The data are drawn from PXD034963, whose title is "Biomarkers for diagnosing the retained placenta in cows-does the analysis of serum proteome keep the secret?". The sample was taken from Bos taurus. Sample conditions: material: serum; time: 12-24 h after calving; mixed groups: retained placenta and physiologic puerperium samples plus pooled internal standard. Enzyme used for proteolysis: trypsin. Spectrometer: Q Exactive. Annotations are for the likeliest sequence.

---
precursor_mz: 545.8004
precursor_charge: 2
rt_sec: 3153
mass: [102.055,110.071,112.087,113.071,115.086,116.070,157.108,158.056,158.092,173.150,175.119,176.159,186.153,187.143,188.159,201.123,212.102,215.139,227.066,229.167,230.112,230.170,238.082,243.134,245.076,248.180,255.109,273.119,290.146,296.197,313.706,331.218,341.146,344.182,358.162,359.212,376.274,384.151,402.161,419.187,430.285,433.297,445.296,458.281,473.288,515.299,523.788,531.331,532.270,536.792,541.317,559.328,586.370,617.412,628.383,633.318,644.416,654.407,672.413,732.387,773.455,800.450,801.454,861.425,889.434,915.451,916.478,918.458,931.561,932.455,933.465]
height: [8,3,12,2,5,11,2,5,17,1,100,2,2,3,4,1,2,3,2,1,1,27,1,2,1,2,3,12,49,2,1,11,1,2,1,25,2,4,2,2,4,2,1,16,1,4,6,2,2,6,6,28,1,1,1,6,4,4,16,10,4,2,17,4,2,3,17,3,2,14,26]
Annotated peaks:
y1: 175.119
y2: 290.146
b3: 559.328
tag ion: 230.170
b1: 359.212
y1-NH3: 158.092
b5: 801.454
b6: 916.478
b4: 672.413
b2: 458.281
immonium R-NH3: 112.087
y2-NH3: 273.119
a1: 331.218
y6: 732.387
immonium E: 102.055
b3-H2O: 541.317
y5: 633.318
p-H2O^2+: 536.792
a2: 430.285
a4: 644.416
b4-H2O: 654.407
a5: 773.455
internal TL: 215.139
internal TL-CO: 187.143
y3: 419.187
internal LE: 243.134
y3-NH3: 402.161
a3: 531.331
internal ED-H2O: 227.066
y4: 532.270
internal TLE: 344.182
y1-H2O: 157.108
internal VT: 201.123
internal LED: 358.162
internal ED: 245.076
Top hit: [TMT6plex]-EVTLEDR
Est. probability: 0.99
Modified residues: a TMT 6/10/11-plex tag on the N-terminus | Molecular formula: C43[13C]4H80N11[15N]O17 | Theoretical neutral mass: 1089.5869 Da | Error: -0.6 ppm | Backbone bonds with an ion: 6 of 6 | Protein match: Complement C3 (C3, Q2UVX4) | Residues: 1524-1530 | Measured neutral mass: 1089.586 Da